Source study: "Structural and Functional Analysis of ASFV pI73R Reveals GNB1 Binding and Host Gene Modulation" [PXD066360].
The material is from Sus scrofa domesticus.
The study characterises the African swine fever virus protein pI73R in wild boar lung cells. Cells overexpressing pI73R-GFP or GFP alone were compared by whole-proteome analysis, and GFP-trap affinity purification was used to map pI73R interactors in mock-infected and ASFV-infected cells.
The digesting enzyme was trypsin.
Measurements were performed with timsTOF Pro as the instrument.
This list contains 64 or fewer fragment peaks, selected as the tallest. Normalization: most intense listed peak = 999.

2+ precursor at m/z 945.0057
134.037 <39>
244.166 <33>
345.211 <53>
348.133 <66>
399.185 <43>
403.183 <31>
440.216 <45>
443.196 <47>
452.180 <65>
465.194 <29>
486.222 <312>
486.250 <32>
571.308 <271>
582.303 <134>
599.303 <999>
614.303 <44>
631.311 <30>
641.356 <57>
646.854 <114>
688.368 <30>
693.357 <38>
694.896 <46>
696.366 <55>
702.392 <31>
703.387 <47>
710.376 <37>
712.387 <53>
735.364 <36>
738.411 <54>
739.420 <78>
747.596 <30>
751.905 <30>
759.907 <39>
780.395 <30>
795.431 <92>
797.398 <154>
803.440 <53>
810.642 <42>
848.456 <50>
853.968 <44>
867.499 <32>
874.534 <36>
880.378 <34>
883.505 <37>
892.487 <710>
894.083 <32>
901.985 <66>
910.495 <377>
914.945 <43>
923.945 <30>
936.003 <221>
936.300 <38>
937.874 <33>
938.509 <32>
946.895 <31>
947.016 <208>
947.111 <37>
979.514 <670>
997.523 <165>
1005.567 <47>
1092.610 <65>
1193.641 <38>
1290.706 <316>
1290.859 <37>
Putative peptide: SPVSDLPTISPGPPAQTPK, 0.98
Modifications: none; Theoretical neutral mass: 1887.9942 Da; Precursor mass error: +1.4 ppm; Intensity explained: 70%; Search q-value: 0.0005; Measured neutral mass: 1887.997 Da
Annotation:
  244.166 y2+
  345.211 y3+
  641.356 y6+
  738.411 y7+
  795.431 y8+
  892.487 y9+
  979.514 y10+
  1092.610 y11+
  1193.641 y12+
  1290.706 y13+
  702.392 y14++
  759.907 y15++
  803.440 y16++
  486.222 b5+
  599.303 b6+
  696.366 b7+
  797.398 b8+
  910.495 b9+
  997.523 b10+
  571.308 a6+
  936.003 prec-H2O++
  399.185 int. PVSD